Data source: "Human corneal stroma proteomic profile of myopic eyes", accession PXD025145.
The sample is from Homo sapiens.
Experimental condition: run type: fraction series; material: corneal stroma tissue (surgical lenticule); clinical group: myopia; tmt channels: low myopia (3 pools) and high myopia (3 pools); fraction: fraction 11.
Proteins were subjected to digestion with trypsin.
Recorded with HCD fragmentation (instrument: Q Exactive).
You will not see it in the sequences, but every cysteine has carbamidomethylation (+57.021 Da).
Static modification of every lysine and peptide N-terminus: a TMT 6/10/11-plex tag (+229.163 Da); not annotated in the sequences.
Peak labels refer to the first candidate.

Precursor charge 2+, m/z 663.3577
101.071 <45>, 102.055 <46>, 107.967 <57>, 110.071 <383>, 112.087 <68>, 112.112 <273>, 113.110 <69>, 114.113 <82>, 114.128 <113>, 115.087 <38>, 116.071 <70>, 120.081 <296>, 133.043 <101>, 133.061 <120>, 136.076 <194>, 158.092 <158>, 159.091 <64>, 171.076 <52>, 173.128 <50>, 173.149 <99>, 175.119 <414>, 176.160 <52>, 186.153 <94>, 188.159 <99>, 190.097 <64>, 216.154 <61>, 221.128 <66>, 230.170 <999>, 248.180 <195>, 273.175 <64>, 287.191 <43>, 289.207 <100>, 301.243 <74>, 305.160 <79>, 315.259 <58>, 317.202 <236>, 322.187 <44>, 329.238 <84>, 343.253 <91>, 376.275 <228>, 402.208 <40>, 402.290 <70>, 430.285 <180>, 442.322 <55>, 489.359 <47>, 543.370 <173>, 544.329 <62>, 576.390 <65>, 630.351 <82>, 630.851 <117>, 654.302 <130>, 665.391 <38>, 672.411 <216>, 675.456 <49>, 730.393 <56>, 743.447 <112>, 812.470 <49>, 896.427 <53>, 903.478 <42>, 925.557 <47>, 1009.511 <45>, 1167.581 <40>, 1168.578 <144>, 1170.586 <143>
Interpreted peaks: y1 +R at 175.12 | y2 +F at 322.19 | y5 +ACT at 654.30 | y7 +LE at 896.43 | y8 +L at 1009.51 | b1 +S at 317.20 | b2 +L at 430.29 | b3 +L at 543.37 | b4 +E at 672.41 | b5 +A at 743.45 | b6 +C at 903.48 | y1-NH3 at 158.09 | y2-NH3 at 305.16 | a1 at 289.21 | a2 at 402.29 | imm E at 102.06 | imm R-NH3 at 112.09 | imm F at 120.08 | imm C(cam) at 133.04 | whole tag at 230.17
Assignment: SLLEACTFR (near certain)
Mods: only the fixed ones; Chemical formula: C55[13C]4H97N14[15N]O17S; Precursor error: -0.3 ppm; Intensity explained: 47%; Bond coverage: 8 of 8; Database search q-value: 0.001